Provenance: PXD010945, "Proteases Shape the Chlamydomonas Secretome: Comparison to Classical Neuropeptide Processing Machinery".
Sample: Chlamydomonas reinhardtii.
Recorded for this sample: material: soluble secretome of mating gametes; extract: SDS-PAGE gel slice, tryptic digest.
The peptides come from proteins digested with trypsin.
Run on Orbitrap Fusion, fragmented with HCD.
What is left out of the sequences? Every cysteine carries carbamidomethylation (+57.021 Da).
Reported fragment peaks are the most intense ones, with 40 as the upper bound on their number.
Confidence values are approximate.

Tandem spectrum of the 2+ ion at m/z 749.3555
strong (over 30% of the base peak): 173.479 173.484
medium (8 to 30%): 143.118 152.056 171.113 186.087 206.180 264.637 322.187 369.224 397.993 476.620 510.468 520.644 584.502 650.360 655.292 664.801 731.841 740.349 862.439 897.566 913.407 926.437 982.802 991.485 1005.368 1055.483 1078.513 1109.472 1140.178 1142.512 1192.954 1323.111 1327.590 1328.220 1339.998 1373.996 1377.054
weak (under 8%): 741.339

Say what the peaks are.
322.19 (y_2) | 650.36 (y_5) | 926.44 (y_7) | 1055.48 (y_8) | 1142.51 (y_9) | 1327.59 (y_11) | 171.11 (b_2) | 862.44 (y_7-CH4SO) | 991.49 (y_8-CH4SO) | 1078.51 (y_9-CH4SO) | 655.29 (y_11-H2O(2+)) | 143.12 (a_2) | 740.35 (prec-H2O(2+))

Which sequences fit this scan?
#1 GIGQSEEM(ox)NTLFR, confident, 99%